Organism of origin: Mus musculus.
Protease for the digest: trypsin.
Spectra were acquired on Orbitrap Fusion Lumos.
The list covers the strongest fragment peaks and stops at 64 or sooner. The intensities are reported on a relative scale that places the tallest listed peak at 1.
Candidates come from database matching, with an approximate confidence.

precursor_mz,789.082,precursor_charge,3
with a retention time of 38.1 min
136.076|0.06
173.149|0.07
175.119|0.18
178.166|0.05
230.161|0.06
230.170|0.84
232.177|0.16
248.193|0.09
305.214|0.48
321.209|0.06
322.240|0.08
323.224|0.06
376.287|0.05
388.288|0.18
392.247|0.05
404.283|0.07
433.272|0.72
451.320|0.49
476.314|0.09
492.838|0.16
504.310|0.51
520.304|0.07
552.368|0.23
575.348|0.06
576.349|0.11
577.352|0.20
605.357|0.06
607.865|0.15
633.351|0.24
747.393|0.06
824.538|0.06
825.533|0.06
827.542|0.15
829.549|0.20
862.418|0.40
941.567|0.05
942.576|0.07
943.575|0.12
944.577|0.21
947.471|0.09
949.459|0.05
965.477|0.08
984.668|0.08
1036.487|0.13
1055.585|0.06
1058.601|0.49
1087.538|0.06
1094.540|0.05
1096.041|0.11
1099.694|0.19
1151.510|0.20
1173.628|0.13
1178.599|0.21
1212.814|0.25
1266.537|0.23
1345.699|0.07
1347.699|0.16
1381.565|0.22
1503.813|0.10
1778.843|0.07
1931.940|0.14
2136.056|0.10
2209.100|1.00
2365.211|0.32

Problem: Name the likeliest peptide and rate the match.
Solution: (+304.21)-QAENDSSN(+0.98)DDK(+304.21)TK(+304.21) 0.99

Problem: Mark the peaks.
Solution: 305.214 is cleaved tag, 433.272 is b1, 451.320 is y1, 476.314 is a2, 492.838 is y3++, 504.310 is b2, 552.368 is y2, 605.357 is a3, 607.865 is y5++, 633.351 is b3, 747.393 is b4, 862.418 is b5, 949.459 is b6, 984.668 is y3, 1036.487 is b7, 1099.694 is y4, 1151.510 is b8, 1266.537 is b9, 1381.565 is b10, 1503.813 is y8

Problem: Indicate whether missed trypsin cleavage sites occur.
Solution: 1, on the C-terminal side of K11.

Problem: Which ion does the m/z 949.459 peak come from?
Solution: The peak at m/z 949.459 is assigned to b6, which represents the first 6 residues (QAENDS), charge 1+.

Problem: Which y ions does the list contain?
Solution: y1, y2, y3, y4, y5 and y8.

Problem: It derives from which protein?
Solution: Serrate RNA effector molecule homolog (Srrt, Q99MR6), residues 314 to 326.